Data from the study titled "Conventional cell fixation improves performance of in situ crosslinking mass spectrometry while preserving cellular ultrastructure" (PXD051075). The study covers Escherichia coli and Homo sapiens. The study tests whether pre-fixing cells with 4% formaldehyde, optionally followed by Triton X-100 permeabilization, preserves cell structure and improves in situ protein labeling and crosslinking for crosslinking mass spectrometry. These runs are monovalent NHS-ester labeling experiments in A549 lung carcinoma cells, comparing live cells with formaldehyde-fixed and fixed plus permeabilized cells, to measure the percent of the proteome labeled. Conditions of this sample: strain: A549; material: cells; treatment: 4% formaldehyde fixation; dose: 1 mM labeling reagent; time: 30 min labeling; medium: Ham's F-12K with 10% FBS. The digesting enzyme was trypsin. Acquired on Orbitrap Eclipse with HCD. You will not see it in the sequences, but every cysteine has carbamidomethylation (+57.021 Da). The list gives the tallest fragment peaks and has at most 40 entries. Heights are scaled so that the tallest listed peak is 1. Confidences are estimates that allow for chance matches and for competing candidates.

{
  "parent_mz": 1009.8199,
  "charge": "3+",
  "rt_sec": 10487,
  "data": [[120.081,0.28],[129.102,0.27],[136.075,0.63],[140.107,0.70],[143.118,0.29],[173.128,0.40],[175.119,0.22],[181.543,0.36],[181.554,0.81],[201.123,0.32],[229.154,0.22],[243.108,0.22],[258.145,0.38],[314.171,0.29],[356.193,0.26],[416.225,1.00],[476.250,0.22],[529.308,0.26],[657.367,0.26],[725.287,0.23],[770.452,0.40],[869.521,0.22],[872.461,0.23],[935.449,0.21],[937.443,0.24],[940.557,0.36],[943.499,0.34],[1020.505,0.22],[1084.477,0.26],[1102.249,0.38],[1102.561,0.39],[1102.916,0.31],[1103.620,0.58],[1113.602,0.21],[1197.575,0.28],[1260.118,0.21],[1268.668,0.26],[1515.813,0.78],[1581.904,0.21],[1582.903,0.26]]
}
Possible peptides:
1. AFYQK(+56.03)MYGISLCQAILDETKGDYEK (40%)
Precursor neutral mass: 3026.438 Da
Matched peaks: {"Imm-Y": 136.075, "y2-H2O": 258.145, "y10": 1197.575, "Imm-F": 120.081, "y1-H2O": 129.102, "y9": 1084.477, "y18²⁺": 1020.505, "y16²⁺": 935.449}